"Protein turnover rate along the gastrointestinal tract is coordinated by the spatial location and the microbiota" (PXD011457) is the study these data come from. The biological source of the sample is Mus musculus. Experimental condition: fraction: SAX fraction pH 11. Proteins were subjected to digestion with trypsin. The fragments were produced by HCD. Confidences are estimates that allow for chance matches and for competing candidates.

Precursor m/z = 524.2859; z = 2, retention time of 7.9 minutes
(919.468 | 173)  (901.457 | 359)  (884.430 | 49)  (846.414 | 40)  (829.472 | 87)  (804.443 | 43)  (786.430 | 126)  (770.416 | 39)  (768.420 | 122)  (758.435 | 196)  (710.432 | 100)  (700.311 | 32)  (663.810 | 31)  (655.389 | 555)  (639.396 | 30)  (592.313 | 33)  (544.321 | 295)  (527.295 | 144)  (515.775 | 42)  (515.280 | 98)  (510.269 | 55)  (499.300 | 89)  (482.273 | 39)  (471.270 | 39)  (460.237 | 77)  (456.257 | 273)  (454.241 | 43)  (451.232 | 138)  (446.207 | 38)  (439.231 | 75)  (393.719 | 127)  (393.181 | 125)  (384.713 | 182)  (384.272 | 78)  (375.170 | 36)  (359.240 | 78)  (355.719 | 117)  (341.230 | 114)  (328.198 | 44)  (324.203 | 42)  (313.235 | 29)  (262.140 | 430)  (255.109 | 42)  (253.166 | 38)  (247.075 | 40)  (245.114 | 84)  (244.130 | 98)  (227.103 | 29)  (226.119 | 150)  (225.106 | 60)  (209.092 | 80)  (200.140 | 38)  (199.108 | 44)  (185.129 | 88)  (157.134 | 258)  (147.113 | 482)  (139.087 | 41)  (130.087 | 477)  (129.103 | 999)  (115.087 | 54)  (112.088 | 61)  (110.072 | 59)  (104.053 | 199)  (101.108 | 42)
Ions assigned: 147.113 y1 +K | 262.140 y2 +D | 393.181 y3 +M | 592.313 y5 +AK | 185.129 b2 +AL | 341.230 b3 +R | 456.257 b4 +D | 527.295 b5 +A | 655.389 b6 +K | 328.198 b6^2 | 786.430 b7 +M | 393.719 b7^2 | 901.457 b8 +D | 451.232 b8^2 | 129.103 y1-H2O | 130.087 y1-NH3 | 244.130 y2-H2O | 245.114 y2-NH3 | 375.170 y3-H2O | 846.414 y7-NH3 | 324.203 b3-NH3 | 439.231 b4-NH3 | 510.269 b5-NH3 | 768.420 b7-H2O | 384.713 b7-H2O^2 | 884.430 b8-NH3 | 157.134 a2 | 313.235 a3 | 499.300 a5 | 758.435 a7 | 515.280 p-H2O^2 | 515.775 p-NH3^2 | 200.140 internal-AK | 247.075 internal-MD | 446.207 internal-DAKM | 471.270 internal-RDAK | 101.108 imm(K) | 104.053 imm(M) | 112.088 imm(R-NH3)
Leading candidate: ALRDAKMDK [very strong]
Monoisotopic mass: 1046.5543 Da; Bond coverage: 7 of 8; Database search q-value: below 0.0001; Measured neutral mass: 1046.557 Da; Order not shown by the fragments: A1-L2